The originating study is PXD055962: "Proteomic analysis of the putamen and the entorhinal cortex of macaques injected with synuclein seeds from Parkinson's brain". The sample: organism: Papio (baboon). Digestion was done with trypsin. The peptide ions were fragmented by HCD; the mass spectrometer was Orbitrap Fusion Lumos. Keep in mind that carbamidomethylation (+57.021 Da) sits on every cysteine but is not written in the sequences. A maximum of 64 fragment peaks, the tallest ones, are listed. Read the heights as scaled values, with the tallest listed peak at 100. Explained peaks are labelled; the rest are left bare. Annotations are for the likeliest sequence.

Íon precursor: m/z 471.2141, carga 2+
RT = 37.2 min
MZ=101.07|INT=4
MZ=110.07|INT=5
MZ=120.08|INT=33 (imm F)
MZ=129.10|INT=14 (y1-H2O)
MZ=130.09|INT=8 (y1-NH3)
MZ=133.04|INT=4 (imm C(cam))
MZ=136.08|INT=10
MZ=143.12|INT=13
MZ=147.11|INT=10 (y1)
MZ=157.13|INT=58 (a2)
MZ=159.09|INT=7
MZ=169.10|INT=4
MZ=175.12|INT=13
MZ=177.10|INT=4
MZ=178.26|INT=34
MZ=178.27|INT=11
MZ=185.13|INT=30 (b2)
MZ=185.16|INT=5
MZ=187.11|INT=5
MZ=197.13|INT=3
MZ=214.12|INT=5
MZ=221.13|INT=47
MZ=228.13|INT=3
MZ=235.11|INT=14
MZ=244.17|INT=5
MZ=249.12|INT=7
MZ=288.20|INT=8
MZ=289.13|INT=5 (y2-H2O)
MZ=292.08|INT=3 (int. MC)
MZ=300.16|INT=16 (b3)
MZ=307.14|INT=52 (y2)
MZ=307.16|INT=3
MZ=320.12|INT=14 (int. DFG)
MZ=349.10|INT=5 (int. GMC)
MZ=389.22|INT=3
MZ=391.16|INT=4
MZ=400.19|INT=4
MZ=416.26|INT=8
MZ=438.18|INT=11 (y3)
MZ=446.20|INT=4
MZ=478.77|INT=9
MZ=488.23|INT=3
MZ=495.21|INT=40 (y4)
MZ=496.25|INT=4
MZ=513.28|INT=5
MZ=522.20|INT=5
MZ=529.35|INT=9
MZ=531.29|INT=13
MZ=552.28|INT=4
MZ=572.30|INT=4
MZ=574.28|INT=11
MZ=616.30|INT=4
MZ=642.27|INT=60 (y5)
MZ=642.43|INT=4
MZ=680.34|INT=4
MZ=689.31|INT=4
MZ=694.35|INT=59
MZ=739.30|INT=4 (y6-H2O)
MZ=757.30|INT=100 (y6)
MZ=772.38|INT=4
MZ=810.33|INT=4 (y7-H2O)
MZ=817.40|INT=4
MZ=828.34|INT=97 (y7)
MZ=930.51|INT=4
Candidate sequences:
1. LADFGMCK (50%)
2. IADFGMCK (50%)
These differ only by I and L, which have the same mass.
Precursor neutral mass: 940.414 Da
Likely co-fragmented peptide: DFQYVDR (2+, m/z 471.72): 175.12 = y1, 389.22 = y3, 391.16 = b3, 552.28 = y4, 680.34 = y5